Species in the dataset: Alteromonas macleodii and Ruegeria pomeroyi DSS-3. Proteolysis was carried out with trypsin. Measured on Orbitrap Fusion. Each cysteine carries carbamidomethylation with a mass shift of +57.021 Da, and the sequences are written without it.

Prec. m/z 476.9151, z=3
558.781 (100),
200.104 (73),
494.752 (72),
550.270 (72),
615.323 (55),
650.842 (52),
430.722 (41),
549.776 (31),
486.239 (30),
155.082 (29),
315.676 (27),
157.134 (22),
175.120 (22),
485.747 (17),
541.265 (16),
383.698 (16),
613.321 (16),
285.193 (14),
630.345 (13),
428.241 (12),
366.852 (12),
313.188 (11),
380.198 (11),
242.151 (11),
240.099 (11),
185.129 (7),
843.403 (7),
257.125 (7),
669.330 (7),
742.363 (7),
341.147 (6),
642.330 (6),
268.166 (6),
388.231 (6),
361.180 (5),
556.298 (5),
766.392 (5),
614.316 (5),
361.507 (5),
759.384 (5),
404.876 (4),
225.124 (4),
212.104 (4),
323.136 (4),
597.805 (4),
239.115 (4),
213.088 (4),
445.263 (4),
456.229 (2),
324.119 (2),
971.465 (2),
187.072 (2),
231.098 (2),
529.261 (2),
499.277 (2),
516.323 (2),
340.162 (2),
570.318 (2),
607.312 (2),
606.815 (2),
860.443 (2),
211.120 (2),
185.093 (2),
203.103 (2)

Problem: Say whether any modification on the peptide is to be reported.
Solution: None to report.

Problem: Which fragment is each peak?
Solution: 175.12 y1 +R | 445.26 y4 +GGR | 630.35 y7 +GGA | 315.68 y7(2+) | 759.38 y8 +E | 380.20 y8(2+) | 860.44 y9 +T | 430.72 y9(2+) | 494.75 y10(2+) +Q | 558.78 y11(2+) +Q | 615.32 y12(2+) +L | 650.84 y13(2+) +A | 200.10 b3 +GAA | 313.19 b4 +L | 428.24 y4-NH3 | 499.28 y5-NH3 | 556.30 y6-NH3 | 613.32 y7-NH3 | 742.36 y8-NH3 | 843.40 y9-NH3 | 971.47 y10-NH3 | 485.75 y10-H2O(2+) | 486.24 y10-NH3(2+) | 549.78 y11-H2O(2+) | 550.27 y11-NH3(2+) | 606.82 y12-NH3(2+) | 642.33 y13-NH3(2+) | 285.19 a4 | 157.13 int. AL-CO | 185.13 int. AL | 187.07 int. EG | 203.10 int. TE-CO | 213.09 int. TE-H2O | 231.10 int. TE | 242.15 int. LQ | 257.13 int. QQ | 607.31 y12-NH3(2+)+i

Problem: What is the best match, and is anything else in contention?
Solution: {"GAALQQTEGGAGGRR": "99%"}

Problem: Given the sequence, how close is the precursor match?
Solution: With a calculated m/z of 476.9149, the error comes to +0.4 ppm.

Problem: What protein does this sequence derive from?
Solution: Biopolymer transport protein, ExbD/TolR family (SPO3111, Q5LNU2, Ruegeria pomeroyi), residues 2 to 16.